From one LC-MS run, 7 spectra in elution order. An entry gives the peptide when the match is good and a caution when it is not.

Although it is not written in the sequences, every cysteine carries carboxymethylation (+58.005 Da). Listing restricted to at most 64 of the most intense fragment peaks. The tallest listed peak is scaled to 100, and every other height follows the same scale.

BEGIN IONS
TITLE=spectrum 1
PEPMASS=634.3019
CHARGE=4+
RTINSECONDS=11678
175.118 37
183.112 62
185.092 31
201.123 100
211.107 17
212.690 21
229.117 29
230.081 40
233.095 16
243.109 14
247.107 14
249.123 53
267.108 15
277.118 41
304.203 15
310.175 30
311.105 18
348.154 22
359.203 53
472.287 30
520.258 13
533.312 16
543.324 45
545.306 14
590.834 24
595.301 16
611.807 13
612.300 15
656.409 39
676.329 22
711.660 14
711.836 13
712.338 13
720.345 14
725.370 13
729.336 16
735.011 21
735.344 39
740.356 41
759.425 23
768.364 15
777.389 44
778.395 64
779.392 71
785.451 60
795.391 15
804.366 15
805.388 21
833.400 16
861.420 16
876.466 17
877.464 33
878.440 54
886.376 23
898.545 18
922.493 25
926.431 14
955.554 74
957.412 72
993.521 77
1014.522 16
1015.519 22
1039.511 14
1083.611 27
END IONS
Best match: ISLDPTEASYEDGYSVSHHISAR
Estimated confidence: about even, 60%
Alternatives: none
Interpreted peaks: y1 = 175.118, y9 = 993.521, y13++ = 729.336, b2 = 201.123, y13-H2O++ = 720.345, b2-H2O = 183.112
Likely interfering peptide: SPQGLELALPSR, charge 2, m/z 634.36; its peaks: b2 = 185.092, y3 = 359.203, y4 = 472.287, y5 = 543.324, b6 = 612.300, y6 = 656.409, y7 = 785.451, y9 = 955.554, y10 = 1083.611

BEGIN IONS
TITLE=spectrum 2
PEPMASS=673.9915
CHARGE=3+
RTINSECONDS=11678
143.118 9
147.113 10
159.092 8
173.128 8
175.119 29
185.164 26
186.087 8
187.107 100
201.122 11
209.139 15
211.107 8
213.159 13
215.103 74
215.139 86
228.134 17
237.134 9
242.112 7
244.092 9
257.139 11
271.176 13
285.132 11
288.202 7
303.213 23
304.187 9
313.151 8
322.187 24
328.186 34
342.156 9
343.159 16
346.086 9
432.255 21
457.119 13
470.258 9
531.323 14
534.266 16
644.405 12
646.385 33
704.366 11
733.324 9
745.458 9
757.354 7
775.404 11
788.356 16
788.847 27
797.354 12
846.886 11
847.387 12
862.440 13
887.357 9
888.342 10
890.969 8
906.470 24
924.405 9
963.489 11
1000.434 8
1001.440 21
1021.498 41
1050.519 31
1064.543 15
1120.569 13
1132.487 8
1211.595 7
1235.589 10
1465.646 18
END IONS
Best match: DVIVQDDDVDCTLVEKR
Estimated confidence: almost certain, 99%
Alternatives: none
Molecular formula: C83H138N22O34S
Calculated mass: 2018.9467 Da
Interpreted peaks: y1 = 175.119, y2 = 303.213, y3 = 432.255, y4 = 531.323, y5 = 644.405, y6 = 745.458, y7 = 906.470, y8 = 1021.498, y9 = 1120.569, y10 = 1235.589, y12 = 1465.646, y12++ = 733.324, y13++ = 797.354, y14++ = 846.886, b2 = 215.103, b3 = 328.186, y13-H2O++ = 788.356, y13-NH3++ = 788.847, a2 = 187.107, VI-CO internal = 185.164, VI internal = 213.159, TL internal = 215.139, VQ internal = 228.134, QD internal = 244.092, VQD internal = 343.159, DDD internal = 346.086, y14++ iso1 = 847.387

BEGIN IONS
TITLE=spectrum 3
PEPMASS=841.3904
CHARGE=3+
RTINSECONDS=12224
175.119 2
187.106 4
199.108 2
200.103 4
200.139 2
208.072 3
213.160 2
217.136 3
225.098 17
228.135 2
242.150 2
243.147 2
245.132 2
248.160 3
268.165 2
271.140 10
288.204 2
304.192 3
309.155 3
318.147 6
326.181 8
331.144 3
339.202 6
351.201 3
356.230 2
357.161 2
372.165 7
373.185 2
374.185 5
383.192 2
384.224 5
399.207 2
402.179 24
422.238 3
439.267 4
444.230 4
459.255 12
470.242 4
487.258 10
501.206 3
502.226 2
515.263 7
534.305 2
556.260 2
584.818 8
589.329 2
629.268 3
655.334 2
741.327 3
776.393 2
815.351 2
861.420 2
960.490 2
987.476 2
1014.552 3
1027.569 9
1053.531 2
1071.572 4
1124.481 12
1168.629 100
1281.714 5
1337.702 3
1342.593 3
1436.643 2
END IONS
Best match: SHFEQWGTLTDCVVMRDPNTK
Estimated confidence: highly likely, 90%
Alternatives: none
Molecular formula: C108H164N30O36S2
Calculated mass: 2521.1366 Da
Interpreted peaks: y2 = 248.160, y4 = 459.255, y7 = 861.420, y8 = 960.490, y12 = 1436.643, b2 = 225.098, b3 = 372.165, b4 = 501.206, b5 = 629.268, b6 = 815.351
Likely interfering peptide: GAAAMIPGPQTVATEIR, charge 2, m/z 841.95; its peaks: y1 = 175.119, b3 = 200.103, b4 = 271.140, y2 = 288.204, b5 = 402.179, b6 = 515.263, y5 = 589.329, y9 = 1014.552, y10 = 1071.572, y11 = 1168.629, y12 = 1281.714

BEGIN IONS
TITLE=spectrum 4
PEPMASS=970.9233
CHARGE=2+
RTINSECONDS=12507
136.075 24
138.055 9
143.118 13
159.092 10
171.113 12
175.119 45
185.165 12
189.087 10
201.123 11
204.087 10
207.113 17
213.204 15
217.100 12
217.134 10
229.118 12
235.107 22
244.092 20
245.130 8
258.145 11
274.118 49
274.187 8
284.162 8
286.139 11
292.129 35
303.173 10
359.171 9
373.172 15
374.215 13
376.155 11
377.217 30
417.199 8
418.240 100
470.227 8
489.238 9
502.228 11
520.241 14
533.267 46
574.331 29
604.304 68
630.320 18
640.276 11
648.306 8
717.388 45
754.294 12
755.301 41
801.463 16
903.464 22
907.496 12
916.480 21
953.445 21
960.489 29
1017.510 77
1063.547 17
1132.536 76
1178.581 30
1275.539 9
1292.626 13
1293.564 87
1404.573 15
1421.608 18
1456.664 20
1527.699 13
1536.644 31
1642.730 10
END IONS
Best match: FSGLDQCDGGWLADGSVR
Estimated confidence: almost certain, 99%
Alternatives: none
Molecular formula: C82H121N23O30S
Calculated mass: 1939.8370 Da
Interpreted peaks: y1 = 175.119, y2 = 274.187, y4 = 418.240, y5 = 533.267, y6 = 604.304, y7 = 717.388, y8 = 903.464, y9 = 960.489, y10 = 1017.510, y11 = 1132.536, y13 = 1421.608, y14 = 1536.644, b2 = 235.107, b3 = 292.129, b5 = 520.241, y12-H2O = 1275.539, y13-NH3 = 1404.573, b2-H2O = 217.100, b3-H2O = 274.118, b5-H2O = 502.228, a2 = 207.113, GL-CO internal = 143.118, GL internal = 171.113, LD-CO internal = 201.123, LD internal = 229.118, DQ internal = 244.092, SGL internal = 258.145, GLD internal = 286.139, SGLD internal = 373.172, imm(W) = 159.092

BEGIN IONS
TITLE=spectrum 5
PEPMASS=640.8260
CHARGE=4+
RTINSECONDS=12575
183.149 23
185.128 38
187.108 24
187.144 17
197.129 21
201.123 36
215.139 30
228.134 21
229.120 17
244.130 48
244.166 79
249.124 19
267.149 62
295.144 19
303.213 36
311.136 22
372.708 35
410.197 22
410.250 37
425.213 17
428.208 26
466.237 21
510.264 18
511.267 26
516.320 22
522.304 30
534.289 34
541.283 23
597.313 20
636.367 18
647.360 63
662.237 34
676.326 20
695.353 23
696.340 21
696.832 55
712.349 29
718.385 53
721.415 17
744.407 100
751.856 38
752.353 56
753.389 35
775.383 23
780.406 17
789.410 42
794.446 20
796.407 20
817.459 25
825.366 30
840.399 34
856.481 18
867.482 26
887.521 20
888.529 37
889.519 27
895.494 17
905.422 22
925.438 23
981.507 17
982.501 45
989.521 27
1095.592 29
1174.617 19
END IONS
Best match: SHTLAGEEFM[+15.9949]GLGLGNLVSGGVDKR
Estimated confidence: highly likely, 90%
Alternatives: none
Molecular formula: C109H178N32O37S
Calculated mass: 2559.2751 Da
Interpreted peaks: y2 = 303.213, y7 = 718.385, y8 = 817.459, y13++ = 636.367, y15++ = 721.415, b5 = 510.264, b7 = 696.340, b8 = 825.366
Likely interfering peptide: GTFVHSTWTCPMEVLR, charge 3, m/z 641.30; its peaks: y4 = 516.320, y5 = 647.360, y6 = 744.407, y7 = 905.422

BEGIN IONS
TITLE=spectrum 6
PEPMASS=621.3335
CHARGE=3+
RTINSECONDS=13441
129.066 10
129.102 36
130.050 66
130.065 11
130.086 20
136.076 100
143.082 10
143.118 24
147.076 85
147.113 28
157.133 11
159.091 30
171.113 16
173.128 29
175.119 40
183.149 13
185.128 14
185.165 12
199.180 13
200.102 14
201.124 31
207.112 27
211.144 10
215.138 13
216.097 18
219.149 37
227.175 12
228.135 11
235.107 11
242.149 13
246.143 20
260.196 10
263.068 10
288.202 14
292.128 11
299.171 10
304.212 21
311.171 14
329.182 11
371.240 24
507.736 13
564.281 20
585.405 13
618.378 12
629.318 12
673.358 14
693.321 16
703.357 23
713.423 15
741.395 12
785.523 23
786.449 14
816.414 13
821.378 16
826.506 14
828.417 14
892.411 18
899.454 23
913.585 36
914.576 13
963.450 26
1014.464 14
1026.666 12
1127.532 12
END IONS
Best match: FVGGIAQIIAAQEEM[+15.9949]LR
Estimated confidence: almost certain, 99%
Alternatives: none
Molecular formula: C82H136N22O25S
Calculated mass: 1860.9768 Da
Interpreted peaks: y1 = 175.119, y2 = 288.202, y4 = 564.281, y5 = 693.321, y6 = 821.378, y7 = 892.411, y8 = 963.450, b7 = 673.358, b8 = 786.449, y3-CH4SO = 371.240, y5-CH4SO = 629.318, y7-CH4SO = 828.417, y8-CH4SO = 899.454, a2 = 219.149

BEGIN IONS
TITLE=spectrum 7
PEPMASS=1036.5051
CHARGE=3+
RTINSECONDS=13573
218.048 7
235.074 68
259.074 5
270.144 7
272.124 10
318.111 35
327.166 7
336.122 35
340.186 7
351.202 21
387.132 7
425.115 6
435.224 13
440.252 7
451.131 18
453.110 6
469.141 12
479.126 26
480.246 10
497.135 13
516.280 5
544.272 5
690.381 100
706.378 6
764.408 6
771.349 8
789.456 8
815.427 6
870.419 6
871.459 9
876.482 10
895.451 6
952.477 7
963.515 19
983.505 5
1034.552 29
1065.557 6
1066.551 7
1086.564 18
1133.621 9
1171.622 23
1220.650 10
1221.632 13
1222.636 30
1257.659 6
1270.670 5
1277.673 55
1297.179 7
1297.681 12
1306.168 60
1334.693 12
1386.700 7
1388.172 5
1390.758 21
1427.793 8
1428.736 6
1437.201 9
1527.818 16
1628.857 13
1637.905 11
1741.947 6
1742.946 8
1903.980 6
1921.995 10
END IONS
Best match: SM[+15.9949]TCPATGISEDVLTHIGSVASSVPLEGFK
Estimated confidence: almost certain, 99%
Alternatives: none
Molecular formula: C133H215N33O48S2
Calculated mass: 3106.4839 Da
Interpreted peaks: y3 = 351.202, y4 = 480.246, y6 = 690.381, y7 = 789.456, y8 = 876.482, y9 = 963.515, y10 = 1034.552, y11 = 1133.621, y12 = 1220.650, y13 = 1277.673, y14 = 1390.758, y15 = 1527.818, y15++ = 764.408, y16 = 1628.857, y17 = 1741.947, y21++ = 1086.564, y23++ = 1171.622, y25++ = 1257.659, y27++ = 1386.700, b2 = 235.074, b3 = 336.122, b4 = 497.135, y26-H2O++ = 1297.179, y26-NH3++ = 1297.681, b3-CH4SO = 272.124, b3-H2O = 318.111, b4-H2O = 479.126, a4 = 469.141, CP internal = 259.074, PAT internal = 270.144, PATG internal = 327.166, PLE internal = 340.186, PATGI internal = 440.252, PLEGF internal = 544.272, y17 iso1 = 1742.946

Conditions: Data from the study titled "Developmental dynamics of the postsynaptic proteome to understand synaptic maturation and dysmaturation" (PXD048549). Species in the dataset: Callithrix jacchus and Mus musculus. Sample details: health: normal; time: adult; extract: postsynaptic density fraction. Enzyme: trypsin. Fragment spectra were generated by HCD and measured on Q Exactive HF-X.